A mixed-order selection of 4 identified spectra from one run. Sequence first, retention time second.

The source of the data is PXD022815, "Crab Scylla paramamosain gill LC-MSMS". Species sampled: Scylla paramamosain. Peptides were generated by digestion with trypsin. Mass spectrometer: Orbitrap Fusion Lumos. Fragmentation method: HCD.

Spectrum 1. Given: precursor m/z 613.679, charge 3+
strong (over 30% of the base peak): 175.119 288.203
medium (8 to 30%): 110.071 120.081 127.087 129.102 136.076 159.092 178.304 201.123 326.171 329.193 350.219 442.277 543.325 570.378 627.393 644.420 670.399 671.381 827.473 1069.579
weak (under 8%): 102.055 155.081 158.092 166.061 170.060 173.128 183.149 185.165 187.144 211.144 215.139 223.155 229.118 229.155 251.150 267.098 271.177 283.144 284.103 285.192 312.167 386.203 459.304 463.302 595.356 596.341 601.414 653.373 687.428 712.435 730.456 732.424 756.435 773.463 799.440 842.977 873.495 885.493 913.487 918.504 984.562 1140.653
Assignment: GPSFTRPAVVGVQTLPGR
Posterior probability: 99%
Runners-up: -
Annotated peaks: Imm-F at 120.081, a2 at 127.087, b2 at 155.081, y1-NH3 at 158.092, y1 at 175.119, y3-NH3 at 312.167, y3 at 329.193, internal GVQT at 386.203, y4 at 442.277, y5 at 543.325, y6-H2O at 653.373, y6 at 671.381, y8 at 827.473, y16^2 at 842.977, a9 at 885.493, b9 at 913.487, b11 at 1069.579
Eluted at 31.2 min

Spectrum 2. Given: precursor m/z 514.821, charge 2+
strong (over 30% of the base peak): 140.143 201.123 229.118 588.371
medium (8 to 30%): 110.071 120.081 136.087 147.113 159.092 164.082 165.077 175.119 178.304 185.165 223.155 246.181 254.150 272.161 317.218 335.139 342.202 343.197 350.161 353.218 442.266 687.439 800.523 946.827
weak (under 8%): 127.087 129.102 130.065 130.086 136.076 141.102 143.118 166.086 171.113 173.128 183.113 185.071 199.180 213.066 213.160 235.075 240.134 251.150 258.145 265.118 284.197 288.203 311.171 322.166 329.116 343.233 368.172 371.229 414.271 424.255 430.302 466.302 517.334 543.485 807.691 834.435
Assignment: DLLVASIAVK
Posterior probability: 99%
Runners-up: -
Annotated peaks: y1-H2O at 129.102, y1-NH3 at 130.086, y1 at 147.113, a2 at 201.123, b2 at 229.118, internal VAS-H2O at 240.134, y2 at 246.181, internal ASI-H2O at 254.150, internal VAS at 258.145, internal ASI at 272.161, internal LVA at 284.197, y3 at 317.218, b3 at 342.202, internal ASIA at 343.197, internal LVAS at 371.229, y4 at 430.302, y5 at 517.334, y6 at 588.371, y7 at 687.439, y8 at 800.523
Eluted at 46.1 min

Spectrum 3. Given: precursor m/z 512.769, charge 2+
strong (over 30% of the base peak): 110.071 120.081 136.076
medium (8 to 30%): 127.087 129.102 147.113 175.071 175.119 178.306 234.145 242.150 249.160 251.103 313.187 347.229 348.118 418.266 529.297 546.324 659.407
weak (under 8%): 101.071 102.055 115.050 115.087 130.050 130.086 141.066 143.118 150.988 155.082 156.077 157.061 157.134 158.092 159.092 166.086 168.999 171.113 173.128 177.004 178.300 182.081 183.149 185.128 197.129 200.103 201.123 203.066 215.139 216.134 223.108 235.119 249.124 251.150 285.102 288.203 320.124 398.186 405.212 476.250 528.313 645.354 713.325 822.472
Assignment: DSYLQALSK
Posterior probability: 99%
Runners-up: -
Annotated peaks: Imm-Q at 101.071, y1-H2O at 129.102, y1-NH3 at 130.086, Imm-Y at 136.076, y1 at 147.113, internal AL-CO at 157.134, a2 at 175.071, internal AL at 185.128, internal QA at 200.103, y4-NH3^2 at 201.123, b2 at 203.066, y2-H2O at 216.134, internal SY-CO at 223.108, y2 at 234.145, internal LQ at 242.150, internal SY at 251.103, internal LQA at 313.187, y3 at 347.229, b3-H2O at 348.118, internal YLQ at 405.212, y4 at 418.266, internal YLQA at 476.250, y5-H2O at 528.313, y5-NH3 at 529.297, y5 at 546.324, y6 at 659.407, y7 at 822.472
Eluted at 31.4 min

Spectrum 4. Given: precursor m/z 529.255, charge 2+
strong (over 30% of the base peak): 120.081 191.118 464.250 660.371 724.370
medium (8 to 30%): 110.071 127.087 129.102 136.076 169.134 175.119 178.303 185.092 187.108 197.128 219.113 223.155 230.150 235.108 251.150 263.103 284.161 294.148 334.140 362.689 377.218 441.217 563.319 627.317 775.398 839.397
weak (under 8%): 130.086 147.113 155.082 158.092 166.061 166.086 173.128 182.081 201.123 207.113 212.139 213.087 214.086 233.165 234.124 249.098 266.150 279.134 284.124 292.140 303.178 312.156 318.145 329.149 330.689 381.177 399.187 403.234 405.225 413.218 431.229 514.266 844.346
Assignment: AFDPVSFM(+15.99)K
Posterior probability: 99%
Runners-up: -
Annotated peaks: Imm-F at 120.081, y1-H2O at 129.102, y1-NH3 at 130.086, y1 at 147.113, internal PV-CO at 169.134, internal DP-CO at 185.092, internal VS at 187.108, a2 at 191.118, internal PV at 197.128, internal SF-CO at 207.113, internal DP at 213.087, b2 at 219.113, y2-CH4SO at 230.150, internal SF at 235.108, internal FD at 263.103, internal PVS-H2O at 266.150, internal PVS at 284.161, y2 at 294.148, internal DPV at 312.156, y6-CH4SO^2 at 330.689, b3 at 334.140, y6^2 at 362.689, y3-CH4SO at 377.218, internal DPVS at 399.187, internal PVSF at 431.229, y3 at 441.217, y4-CH4SO at 464.250, y5-CH4SO at 563.319, y5 at 627.317, y6-CH4SO at 660.371, y6 at 724.370, y7-CH4SO at 775.398, y7 at 839.397
Eluted at 31.2 min